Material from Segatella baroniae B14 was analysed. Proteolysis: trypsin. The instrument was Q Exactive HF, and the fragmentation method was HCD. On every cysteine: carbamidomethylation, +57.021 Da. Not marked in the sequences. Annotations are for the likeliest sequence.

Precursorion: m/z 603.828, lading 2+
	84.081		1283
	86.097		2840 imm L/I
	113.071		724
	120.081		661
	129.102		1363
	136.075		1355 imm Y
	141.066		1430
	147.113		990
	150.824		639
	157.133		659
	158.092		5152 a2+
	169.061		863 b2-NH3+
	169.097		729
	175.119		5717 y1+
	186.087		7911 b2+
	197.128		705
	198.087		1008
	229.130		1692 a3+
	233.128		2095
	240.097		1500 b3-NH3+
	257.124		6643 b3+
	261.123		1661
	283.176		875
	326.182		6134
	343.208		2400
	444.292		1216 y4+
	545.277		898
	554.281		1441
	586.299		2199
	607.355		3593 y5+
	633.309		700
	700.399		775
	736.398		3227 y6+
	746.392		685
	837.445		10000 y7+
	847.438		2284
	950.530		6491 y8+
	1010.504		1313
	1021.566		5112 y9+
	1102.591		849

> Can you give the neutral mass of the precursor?
The m/z less the proton mass (1.00728), all multiplied by 2, is 1205.641 Da.

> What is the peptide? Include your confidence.
NAALTEYAVVR, 99%

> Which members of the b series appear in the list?
b2 and b3.